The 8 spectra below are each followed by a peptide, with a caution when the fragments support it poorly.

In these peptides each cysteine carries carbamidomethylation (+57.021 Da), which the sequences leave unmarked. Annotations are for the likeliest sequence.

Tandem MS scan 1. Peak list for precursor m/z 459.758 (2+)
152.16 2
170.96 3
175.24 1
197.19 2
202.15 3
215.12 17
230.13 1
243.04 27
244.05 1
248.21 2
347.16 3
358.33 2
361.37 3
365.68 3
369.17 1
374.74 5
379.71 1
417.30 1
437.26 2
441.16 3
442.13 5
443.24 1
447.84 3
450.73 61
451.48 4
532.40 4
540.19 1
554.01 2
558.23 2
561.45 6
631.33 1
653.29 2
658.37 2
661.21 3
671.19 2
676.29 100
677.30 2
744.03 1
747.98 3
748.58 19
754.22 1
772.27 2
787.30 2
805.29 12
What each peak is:
m/z 676.29: y6
m/z 450.73: precursor-H2O++
m/z 243.04: b2
m/z 215.12: a2
m/z 805.29: y7
m/z 561.45: y5
m/z 361.37: y3
m/z 441.16: b4-H2O
m/z 358.33: b3
m/z 658.37: y6-H2O
m/z 248.21: y2
m/z 677.30: y6 13C
m/z 772.27: b7
Likeliest peptide: LEDTVLTK
Conf.: 0.90
Bond coverage: 6 of 7

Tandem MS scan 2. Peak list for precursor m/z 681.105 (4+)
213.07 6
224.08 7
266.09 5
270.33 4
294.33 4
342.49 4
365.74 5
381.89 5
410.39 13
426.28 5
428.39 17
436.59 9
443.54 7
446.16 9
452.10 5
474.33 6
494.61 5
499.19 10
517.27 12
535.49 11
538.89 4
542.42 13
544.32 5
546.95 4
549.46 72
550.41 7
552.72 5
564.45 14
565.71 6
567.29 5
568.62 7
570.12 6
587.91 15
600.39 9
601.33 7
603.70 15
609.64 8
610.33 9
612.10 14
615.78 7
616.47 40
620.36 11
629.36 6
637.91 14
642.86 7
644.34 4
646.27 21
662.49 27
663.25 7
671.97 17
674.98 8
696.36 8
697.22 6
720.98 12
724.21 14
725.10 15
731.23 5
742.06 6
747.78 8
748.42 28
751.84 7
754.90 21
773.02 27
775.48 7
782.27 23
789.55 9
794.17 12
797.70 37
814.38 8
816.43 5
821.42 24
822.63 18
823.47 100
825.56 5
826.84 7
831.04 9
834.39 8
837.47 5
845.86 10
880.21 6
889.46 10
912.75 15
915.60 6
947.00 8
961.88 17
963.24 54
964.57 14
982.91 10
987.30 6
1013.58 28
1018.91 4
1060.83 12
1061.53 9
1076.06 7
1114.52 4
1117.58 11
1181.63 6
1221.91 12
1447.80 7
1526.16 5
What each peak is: -
Likeliest peptide: no reliable match

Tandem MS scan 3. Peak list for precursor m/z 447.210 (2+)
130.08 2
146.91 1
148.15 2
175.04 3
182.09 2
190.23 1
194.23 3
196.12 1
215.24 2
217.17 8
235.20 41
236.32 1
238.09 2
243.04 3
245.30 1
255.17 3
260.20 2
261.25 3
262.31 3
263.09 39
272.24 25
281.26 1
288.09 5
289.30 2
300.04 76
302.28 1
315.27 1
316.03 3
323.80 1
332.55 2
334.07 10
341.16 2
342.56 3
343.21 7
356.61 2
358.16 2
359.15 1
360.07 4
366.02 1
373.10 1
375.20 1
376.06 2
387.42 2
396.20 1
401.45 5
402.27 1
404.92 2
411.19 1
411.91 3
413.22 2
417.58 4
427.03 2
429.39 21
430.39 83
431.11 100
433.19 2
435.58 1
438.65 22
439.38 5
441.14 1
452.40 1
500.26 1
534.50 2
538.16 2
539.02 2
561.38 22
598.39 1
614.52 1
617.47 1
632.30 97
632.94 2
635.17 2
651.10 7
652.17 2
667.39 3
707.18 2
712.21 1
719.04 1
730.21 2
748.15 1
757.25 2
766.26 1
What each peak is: -
Likeliest peptide: unassigned

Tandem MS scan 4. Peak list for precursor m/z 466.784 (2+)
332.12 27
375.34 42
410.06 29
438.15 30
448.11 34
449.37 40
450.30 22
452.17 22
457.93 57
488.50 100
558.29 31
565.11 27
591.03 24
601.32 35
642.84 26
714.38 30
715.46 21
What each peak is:
m/z 488.50: y4
m/z 457.93: precursor-H2O++
m/z 375.34: y3
m/z 601.32: y5
m/z 558.29: b5
m/z 714.38: y6
m/z 332.12: b3
Likeliest peptide: MSLLLLSR
Conf.: 0.85
Alternative assignments: something unlisted (0.15)
Bond coverage: 4 of 7

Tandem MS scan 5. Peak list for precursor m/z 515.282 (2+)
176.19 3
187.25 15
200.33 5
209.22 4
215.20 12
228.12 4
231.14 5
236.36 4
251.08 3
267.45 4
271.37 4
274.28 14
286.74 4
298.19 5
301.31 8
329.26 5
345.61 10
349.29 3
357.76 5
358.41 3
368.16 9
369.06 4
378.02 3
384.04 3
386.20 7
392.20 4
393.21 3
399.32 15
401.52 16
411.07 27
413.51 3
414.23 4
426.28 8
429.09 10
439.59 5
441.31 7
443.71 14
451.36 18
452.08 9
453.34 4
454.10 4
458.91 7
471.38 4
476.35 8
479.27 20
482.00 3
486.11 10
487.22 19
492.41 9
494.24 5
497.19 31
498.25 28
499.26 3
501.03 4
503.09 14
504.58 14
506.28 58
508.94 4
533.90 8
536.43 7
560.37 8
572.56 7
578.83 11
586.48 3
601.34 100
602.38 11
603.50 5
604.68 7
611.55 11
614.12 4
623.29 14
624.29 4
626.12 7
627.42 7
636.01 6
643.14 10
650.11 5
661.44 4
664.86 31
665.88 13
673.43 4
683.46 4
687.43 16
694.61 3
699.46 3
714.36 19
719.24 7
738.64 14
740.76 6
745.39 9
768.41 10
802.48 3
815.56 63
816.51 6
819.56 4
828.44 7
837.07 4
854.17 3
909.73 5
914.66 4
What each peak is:
m/z 601.34: y5
m/z 815.56: y7
m/z 506.28: precursor-H2O++
m/z 714.36: y6
m/z 187.25: a2
m/z 274.28: y2
m/z 215.20: b2
m/z 602.38: y5 13C
m/z 301.31: y5++
m/z 816.51: y7 13C
m/z 298.19: b3-H2O
Likeliest peptide: TLTIPDDVR
Conf.: 0.65
Alternative assignments: something unlisted (0.35)

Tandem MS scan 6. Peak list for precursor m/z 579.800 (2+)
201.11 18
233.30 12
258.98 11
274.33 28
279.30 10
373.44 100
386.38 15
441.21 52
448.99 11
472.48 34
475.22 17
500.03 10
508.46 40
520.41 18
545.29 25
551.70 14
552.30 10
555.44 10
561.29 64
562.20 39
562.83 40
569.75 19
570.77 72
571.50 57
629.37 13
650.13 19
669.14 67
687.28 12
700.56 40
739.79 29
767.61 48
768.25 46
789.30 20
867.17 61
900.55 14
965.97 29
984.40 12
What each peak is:
m/z 373.44: y3
m/z 570.77: precursor-H2O++
m/z 571.50: y5
m/z 441.21: b4-H2O
m/z 700.56: y6
m/z 472.48: y4
m/z 274.33: y2
m/z 386.38: y7++
m/z 900.55: y8
m/z 687.28: b6
Likeliest peptide: EEEAEVVVVR
Conf.: 0.99
Bond coverage: 7 of 9

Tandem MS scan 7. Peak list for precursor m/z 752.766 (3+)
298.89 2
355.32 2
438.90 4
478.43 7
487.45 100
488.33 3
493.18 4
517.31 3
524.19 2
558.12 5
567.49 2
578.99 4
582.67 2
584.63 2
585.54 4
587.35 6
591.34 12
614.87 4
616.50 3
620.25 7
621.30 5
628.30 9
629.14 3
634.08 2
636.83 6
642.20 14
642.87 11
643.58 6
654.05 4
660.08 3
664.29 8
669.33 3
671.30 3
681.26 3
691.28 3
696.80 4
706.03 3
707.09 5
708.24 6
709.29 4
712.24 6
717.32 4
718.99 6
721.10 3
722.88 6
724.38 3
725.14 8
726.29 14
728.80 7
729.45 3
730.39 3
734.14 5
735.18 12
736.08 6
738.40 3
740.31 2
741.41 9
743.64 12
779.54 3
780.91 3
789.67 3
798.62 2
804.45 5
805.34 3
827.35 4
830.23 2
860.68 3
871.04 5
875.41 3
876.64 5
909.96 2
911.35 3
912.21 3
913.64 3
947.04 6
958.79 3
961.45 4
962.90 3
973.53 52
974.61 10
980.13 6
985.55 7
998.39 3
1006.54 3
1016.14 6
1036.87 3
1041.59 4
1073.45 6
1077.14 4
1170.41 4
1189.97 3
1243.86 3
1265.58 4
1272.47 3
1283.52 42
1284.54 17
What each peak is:
m/z 487.45: y9++ or b4
m/z 973.53: y9
m/z 1283.52: b13
m/z 1284.54: b13 13C
m/z 642.20: b13++
m/z 974.61: y9 13C
m/z 664.29: y13++
m/z 1073.45: b11
m/z 729.45: b7
Likeliest peptide: LLFLAGNSLSGPIPPSIGALYR
Conf.: 0.90
Bond coverage: 4 of 21

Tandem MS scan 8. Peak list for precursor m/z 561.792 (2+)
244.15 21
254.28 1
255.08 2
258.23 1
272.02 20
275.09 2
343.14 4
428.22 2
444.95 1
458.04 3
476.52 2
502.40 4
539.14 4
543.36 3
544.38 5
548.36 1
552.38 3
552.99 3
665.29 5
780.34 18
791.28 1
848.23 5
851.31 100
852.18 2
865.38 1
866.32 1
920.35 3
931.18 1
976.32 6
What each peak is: -
Likeliest peptide: no peptide assigned

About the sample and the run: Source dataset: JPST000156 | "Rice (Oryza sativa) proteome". The sample under study is from Oryza sativa. Shotgun proteogenomics of undifferentiated cultured rice cells to build a proteome database that maps peptides to the rice genome and finds novel gene features. Tryptic digests were analysed unfractionated or after strong cation exchange or isoelectric focusing fractionation. Peptides were generated by digestion with trypsin. The experiment used LTQ Orbitrap as its mass spectrometer. Fragment masses are of low resolution, good to about 0.5 m/z.